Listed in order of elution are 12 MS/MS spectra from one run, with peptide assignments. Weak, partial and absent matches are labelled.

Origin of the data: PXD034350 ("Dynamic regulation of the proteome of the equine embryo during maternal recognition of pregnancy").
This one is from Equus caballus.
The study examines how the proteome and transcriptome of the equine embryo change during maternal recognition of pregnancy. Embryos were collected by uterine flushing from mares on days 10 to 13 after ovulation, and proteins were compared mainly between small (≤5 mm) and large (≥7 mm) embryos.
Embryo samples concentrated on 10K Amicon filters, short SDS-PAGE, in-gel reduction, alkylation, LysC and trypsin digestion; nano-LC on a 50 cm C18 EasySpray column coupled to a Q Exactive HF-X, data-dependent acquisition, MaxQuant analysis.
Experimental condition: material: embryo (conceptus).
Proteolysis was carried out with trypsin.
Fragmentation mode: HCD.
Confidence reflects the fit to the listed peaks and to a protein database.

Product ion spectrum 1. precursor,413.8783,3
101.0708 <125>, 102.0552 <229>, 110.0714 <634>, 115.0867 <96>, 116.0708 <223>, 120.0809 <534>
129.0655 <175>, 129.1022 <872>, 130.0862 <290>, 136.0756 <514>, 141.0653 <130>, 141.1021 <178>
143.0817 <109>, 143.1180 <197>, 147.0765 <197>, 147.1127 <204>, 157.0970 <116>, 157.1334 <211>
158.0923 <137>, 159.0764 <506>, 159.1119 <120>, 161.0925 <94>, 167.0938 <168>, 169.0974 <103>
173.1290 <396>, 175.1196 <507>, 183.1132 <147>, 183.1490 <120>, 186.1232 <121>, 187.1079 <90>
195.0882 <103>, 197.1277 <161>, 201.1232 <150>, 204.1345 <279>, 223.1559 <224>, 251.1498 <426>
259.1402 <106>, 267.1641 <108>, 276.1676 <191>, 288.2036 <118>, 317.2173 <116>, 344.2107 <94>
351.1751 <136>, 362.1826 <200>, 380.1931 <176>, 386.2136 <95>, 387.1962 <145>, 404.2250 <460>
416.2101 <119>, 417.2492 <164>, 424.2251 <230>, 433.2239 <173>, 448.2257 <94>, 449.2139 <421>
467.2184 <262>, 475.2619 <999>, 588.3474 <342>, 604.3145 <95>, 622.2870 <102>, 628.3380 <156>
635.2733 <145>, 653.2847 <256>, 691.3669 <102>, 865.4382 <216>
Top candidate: SSSISSFKD[Carbamidomethyl]PK
Estimated confidence: unlikely, 35%
Also possible: something unlisted, likely, 65%
Neutral mass: 1238.613 Da
Assignments:
120.08  imm. F
129.10  y(1)-18
130.09  y(1)-17
147.08  a(2)
147.11  y(1)
416.21  y(3)
424.23  y(7)-18^2+
433.22  y(7)^2+
691.37  y(5)
865.44  y(7)

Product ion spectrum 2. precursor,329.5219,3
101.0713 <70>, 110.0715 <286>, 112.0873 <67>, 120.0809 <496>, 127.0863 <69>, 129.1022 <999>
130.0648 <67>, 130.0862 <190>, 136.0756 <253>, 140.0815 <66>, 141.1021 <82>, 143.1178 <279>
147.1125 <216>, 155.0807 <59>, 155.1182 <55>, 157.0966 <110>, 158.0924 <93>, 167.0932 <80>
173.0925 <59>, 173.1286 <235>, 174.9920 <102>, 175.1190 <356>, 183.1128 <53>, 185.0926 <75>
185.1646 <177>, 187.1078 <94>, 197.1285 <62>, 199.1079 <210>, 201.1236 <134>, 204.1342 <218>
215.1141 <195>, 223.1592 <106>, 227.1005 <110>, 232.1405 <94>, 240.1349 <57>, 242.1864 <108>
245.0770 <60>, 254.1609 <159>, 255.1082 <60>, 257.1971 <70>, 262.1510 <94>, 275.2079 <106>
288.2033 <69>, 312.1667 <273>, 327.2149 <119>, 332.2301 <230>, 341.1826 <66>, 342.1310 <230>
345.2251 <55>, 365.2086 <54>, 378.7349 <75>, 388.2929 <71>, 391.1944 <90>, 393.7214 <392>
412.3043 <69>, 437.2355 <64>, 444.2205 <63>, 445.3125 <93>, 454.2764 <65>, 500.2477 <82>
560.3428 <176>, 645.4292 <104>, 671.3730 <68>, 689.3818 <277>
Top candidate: LSPED[Carbamidomethyl]IKK
Estimated confidence: possible, 45%
Also possible: LSPEDIK[Carbamidomethyl]K, unlikely, 25%; something unlisted, unlikely, 30%
Same sequence; the site is what is uncertain.
Neutral mass: 985.544 Da
Assignments, taking the likeliest candidate:
129.10  y(1)-18
130.09  y(1)-17
147.11  y(1)
173.13  a(2)
183.11  b(2)-18
201.12  b(2)
257.20  y(2)-18
275.21  y(2)
388.29  y(3)
393.72  y(6)^2+
437.24  y(7)^2+
560.34  y(4)
671.37  y(5)-18
689.38  y(5)

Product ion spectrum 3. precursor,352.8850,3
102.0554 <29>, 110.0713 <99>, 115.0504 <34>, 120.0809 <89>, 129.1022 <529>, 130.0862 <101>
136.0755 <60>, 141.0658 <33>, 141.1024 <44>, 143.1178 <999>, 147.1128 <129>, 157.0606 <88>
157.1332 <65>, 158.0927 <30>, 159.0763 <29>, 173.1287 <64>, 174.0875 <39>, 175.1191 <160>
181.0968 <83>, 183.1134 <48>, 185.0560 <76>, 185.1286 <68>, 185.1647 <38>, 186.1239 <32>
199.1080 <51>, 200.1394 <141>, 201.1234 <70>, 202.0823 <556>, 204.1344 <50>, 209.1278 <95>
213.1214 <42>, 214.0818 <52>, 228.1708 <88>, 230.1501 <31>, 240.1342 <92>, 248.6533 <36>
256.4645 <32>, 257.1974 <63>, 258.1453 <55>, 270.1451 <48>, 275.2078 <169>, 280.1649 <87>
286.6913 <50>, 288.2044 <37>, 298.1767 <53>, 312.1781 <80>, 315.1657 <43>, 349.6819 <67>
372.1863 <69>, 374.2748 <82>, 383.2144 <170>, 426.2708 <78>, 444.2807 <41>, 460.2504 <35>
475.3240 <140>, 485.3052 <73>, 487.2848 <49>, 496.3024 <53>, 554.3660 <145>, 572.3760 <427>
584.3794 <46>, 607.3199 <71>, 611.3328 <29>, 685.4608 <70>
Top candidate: [Carbamidomethyl]-ISNLPTVKK
Estimated confidence: likely, 70%
Also possible: something unlisted, unlikely, 30%
Neutral mass: 1055.633 Da
Assignments:
129.10  y(1)-18
130.09  y(1)-17
143.12  a(1)
147.11  y(1)
230.15  a(2)
240.13  b(2)-18
257.20  y(2)-18
258.15  b(2)
275.21  y(2)
280.16  PTV-18 internal
286.69  y(5)^2+
298.18  PTV internal
315.17  SNL internal
372.19  b(3)
374.27  y(3)
426.27  PTVK internal
475.32  y(4)
554.37  y(5)-18
572.38  y(5)
685.46  y(6)

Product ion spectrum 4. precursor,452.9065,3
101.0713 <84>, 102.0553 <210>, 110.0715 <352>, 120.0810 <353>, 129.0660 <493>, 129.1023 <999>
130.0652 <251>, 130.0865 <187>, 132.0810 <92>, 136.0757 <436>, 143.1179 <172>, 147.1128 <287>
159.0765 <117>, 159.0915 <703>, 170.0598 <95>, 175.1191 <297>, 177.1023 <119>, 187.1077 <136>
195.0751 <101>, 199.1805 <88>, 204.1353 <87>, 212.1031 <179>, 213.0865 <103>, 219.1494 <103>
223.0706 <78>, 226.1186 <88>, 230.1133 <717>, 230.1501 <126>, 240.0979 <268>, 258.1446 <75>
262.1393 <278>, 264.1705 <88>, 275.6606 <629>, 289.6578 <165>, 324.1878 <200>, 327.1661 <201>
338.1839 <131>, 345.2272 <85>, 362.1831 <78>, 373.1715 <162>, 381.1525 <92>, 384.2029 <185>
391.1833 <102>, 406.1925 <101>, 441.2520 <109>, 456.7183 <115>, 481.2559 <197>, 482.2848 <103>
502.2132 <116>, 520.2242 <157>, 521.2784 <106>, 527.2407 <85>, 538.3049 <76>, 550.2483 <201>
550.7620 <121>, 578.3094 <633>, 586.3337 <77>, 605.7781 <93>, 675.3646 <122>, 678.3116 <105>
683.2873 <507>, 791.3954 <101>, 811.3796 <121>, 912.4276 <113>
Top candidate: none found
Neutral mass: 1355.698 Da

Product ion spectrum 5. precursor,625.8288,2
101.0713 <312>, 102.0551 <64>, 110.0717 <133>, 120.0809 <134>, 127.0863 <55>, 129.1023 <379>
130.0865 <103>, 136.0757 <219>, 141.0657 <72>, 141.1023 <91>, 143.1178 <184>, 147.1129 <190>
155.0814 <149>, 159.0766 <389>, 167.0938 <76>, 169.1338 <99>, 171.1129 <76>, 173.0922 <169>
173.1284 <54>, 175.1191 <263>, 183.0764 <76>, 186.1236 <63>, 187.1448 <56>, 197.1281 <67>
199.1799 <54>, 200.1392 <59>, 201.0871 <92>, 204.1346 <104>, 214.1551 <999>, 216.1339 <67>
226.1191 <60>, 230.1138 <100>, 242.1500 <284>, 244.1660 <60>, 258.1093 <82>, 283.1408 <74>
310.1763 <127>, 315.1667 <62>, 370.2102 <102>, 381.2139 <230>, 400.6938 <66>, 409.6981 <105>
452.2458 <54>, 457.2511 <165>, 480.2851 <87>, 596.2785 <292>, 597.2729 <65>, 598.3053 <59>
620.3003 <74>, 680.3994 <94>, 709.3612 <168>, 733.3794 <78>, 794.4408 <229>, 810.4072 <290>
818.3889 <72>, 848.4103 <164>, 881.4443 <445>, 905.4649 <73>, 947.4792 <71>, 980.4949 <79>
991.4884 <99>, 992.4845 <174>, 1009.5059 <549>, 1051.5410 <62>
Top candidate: [Carbamidomethyl]-ALQATIGNSYR
Estimated confidence: possible, 60%
Also possible: something unlisted, possible, 40%
Neutral mass: 1249.643 Da
Assignments:
101.07  a(1)
136.08  imm. Y
143.12  IG-28 internal
155.08  AT-18 internal
171.11  IG internal
173.09  AT internal
175.12  y(1)
214.16  a(2)
242.15  b(2)
370.21  b(3)
596.28  y(5)
709.36  y(6)
810.41  y(7)
881.44  y(8)
991.49  y(9)-18
992.48  y(9)-17
1009.51  y(9)

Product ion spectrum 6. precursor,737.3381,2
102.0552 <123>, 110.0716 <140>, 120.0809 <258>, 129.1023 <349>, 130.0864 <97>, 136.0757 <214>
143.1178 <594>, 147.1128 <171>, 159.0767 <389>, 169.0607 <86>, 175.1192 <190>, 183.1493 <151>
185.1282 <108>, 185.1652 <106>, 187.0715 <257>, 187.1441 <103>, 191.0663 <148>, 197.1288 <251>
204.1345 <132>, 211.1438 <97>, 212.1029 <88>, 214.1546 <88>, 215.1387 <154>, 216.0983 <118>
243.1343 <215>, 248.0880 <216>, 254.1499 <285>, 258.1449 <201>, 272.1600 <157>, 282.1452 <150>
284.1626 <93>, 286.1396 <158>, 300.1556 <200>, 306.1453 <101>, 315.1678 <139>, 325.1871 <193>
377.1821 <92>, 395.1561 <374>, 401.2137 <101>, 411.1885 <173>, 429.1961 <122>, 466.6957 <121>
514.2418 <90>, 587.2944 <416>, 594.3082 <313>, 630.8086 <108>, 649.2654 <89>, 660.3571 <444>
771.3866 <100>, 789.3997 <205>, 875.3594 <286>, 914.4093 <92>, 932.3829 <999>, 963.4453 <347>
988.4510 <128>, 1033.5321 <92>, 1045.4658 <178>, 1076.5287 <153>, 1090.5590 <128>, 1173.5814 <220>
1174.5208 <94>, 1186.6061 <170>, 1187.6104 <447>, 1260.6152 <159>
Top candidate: EGLELPE[Carbamidomethyl]DEEEK
Estimated confidence: unlikely, 35%
Also possible: something unlisted, likely, 65%
Neutral mass: 1472.662 Da
Assignments:
102.06  a(1)
129.10  y(1)-18
130.09  y(1)-17
147.11  y(1)
159.08  a(2)
169.06  b(2)-18
187.07  b(2)
258.14  y(2)-18
272.16  a(3)
282.15  b(3)-18
300.16  b(3)
411.19  b(4)-18
429.20  b(4)
466.70  y(7)^2+
649.27  y(5)
932.38  y(7)
1045.47  y(8)
1174.52  y(9)

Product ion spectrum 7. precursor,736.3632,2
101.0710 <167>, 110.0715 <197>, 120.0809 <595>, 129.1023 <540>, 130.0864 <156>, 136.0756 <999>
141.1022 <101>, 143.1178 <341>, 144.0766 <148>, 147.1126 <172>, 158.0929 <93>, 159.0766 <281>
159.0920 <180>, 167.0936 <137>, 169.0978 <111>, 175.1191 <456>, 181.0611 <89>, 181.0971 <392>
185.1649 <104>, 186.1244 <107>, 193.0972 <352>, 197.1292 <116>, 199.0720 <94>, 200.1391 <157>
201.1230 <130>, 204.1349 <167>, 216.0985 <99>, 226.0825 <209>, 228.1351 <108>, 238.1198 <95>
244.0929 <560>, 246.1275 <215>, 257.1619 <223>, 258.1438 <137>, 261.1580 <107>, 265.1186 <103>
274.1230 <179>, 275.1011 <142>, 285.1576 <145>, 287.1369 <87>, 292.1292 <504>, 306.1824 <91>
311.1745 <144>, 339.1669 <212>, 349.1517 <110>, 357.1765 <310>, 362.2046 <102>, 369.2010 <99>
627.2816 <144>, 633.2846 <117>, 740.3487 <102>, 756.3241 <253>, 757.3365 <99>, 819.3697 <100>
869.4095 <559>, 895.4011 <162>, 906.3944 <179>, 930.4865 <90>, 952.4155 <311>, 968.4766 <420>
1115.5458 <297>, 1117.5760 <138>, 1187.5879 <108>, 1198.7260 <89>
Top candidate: ENLFVLEEEH[Carbamidomethyl]R
Estimated confidence: likely, 70%
Also possible: something unlisted, unlikely, 30%
Neutral mass: 1470.712 Da
Assignments:
110.07  imm. H
120.08  imm. F
158.09  y(1)-17
175.12  y(1)
216.10  a(2)
226.08  b(2)-18
244.09  b(2)
339.17  b(3)-18
357.18  b(3)
369.20  y(2)
627.28  y(4)
756.32  y(5)
869.41  y(6)
968.48  y(7)
1115.55  y(8)

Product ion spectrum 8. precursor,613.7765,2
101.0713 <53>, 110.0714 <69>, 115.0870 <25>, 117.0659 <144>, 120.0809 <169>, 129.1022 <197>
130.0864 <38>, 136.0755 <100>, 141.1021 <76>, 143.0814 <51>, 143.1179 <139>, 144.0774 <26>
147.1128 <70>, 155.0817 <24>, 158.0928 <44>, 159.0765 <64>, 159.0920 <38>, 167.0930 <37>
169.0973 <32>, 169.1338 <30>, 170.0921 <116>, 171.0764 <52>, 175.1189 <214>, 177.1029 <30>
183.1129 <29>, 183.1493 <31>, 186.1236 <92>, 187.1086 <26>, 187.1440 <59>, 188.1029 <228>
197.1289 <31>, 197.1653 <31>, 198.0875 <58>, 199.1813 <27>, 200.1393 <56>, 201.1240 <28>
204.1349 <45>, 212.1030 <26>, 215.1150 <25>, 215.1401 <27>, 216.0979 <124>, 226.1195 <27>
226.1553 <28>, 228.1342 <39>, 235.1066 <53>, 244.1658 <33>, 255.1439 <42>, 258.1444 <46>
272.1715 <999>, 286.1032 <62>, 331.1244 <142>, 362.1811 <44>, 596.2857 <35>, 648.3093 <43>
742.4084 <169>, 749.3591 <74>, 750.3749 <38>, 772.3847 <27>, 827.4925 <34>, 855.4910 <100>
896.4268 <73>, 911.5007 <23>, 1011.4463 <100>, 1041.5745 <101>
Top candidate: [Carbamidomethyl]-SADFTNFDPR
Estimated confidence: likely, 70%
Also possible: something unlisted, unlikely, 30%
Neutral mass: 1225.538 Da
Assignments:
117.07  a(1)
120.08  imm. F
158.09  y(1)-17
175.12  y(1)
188.10  a(2)
198.09  b(2)-18
216.10  b(2)
255.14  y(2)-17
272.17  y(2)
331.12  b(3)
648.31  y(5)
749.36  y(6)
896.43  y(7)
1011.45  y(8)

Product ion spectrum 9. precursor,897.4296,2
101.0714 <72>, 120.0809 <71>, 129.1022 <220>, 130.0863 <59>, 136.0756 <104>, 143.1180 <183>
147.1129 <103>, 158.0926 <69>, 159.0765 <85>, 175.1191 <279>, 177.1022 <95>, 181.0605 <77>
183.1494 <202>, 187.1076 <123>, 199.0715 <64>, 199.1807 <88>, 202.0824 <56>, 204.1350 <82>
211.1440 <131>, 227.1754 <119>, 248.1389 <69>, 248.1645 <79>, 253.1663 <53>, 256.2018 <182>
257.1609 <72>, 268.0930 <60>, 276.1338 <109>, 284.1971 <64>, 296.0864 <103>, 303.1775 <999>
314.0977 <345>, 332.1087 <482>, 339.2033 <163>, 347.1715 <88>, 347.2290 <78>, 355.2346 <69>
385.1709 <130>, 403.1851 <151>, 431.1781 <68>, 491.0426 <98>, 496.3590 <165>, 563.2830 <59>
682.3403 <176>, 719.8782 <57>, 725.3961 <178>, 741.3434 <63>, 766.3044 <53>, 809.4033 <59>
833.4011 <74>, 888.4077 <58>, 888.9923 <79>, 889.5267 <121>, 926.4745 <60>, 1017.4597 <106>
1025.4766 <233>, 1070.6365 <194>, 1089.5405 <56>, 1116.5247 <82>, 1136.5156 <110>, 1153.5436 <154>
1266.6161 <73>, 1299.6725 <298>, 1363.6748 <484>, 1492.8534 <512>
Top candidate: ESDVPLQSEE[Carbamidomethyl]FEVTK
Estimated confidence: unlikely, 35%
Also possible: ESDVPLQSEEFE[Carbamidomethyl]VTK, unlikely, 35%; something unlisted, unlikely, 30%
Same sequence; the site is what is uncertain.
Neutral mass: 1792.845 Da
Assignments, taking the likeliest candidate:
101.07  imm. Q
120.08  imm. F
129.10  y(1)-18
130.09  y(1)-17
147.11  y(1)
199.07  b(2)-18
314.10  b(3)-18
332.11  b(3)
339.20  PLQ internal
347.23  y(3)
403.19  a(4)
431.18  b(4)
682.34  y(11)^2+
741.34  PLQSEE[Carbamidomethyl] internal
809.40  y(6)
1025.48  y(8)
1136.52  y(9)-17
1153.54  y(9)
1266.62  y(10)
1363.67  y(11)

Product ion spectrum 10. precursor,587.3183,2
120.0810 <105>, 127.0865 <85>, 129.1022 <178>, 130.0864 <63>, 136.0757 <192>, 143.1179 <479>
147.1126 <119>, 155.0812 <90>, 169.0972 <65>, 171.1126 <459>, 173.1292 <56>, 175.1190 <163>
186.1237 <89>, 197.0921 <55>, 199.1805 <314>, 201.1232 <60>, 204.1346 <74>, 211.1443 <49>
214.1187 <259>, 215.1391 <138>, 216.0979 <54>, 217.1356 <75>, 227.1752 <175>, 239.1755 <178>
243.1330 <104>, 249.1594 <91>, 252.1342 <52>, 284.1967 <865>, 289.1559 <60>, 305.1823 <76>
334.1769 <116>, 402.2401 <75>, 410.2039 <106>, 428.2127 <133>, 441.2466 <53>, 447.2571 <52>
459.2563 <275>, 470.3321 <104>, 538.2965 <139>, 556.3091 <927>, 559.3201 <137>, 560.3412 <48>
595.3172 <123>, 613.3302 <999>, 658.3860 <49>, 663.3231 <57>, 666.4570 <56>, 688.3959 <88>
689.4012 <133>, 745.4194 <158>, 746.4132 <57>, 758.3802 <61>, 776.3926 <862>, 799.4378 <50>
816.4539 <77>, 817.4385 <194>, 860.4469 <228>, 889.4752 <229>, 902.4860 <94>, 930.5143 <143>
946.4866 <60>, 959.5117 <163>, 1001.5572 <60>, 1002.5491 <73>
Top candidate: VNVDSVLEAAR via the M+1 peak
Estimated confidence: probable, 90%
Also possible: n/a
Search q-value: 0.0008
Neutral mass: 1172.622 Da (M+1 peak)
Stretches of unproven order: V1-N2, L7-A10
Assignments:
175.12  y(1)
186.12  a(2)
197.09  b(2)-17
214.12  b(2)
410.20  b(4)-18
428.21  b(4)
559.32  y(5)
658.39  y(6)
745.42  y(7)
860.45  y(8)
959.51  y(9)

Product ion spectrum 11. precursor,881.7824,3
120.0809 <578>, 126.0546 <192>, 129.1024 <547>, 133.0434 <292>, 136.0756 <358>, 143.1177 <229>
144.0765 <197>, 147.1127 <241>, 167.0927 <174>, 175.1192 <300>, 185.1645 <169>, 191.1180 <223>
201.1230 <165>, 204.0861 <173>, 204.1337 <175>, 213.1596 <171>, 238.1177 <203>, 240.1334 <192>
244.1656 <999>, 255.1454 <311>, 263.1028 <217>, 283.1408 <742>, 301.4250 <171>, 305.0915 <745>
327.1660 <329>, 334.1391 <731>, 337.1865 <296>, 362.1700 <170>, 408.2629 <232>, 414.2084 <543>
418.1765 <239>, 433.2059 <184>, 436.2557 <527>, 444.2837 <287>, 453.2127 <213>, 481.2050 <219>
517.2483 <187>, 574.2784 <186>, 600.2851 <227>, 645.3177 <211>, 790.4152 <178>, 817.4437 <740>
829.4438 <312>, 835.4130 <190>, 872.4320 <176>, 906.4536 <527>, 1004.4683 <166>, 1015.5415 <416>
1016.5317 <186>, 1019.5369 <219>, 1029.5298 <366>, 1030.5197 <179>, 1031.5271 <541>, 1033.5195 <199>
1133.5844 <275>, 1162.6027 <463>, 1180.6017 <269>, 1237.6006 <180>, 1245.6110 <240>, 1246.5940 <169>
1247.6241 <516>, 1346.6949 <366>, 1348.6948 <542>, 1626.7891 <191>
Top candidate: AFDFVPPAAVPEQKDPDPEFPTVK via the M+2 peak
Estimated confidence: probable, 90%
Also possible: n/a
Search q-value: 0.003
Neutral mass: 2642.325 Da (M+2 peak)
Stretches of unproven order: A1-D3, P6-V10, P11-D15, P16-D17, P18-F20, P21-V23
Assignments:
120.08  imm. F
129.10  y(1)-18
147.11  y(1)
191.12  a(2)
240.13  PAA internal
334.14  b(3)
337.19  PPAA internal
362.17  DFV internal
436.26  PPAAV internal
444.28  y(4)
453.21  a(4)
481.21  b(4)
817.44  y(7)
1015.54  b(10)
1029.53  y(9)
1031.53  y(19)^2+
1626.79  y(14)

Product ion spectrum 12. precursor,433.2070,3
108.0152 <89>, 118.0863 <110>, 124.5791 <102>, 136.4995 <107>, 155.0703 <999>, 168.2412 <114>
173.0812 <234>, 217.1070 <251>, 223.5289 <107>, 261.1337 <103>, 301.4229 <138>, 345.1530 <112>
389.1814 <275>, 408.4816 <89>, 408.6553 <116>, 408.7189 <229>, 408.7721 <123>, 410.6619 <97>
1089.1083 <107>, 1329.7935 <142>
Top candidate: none found
Neutral mass: 1296.599 Da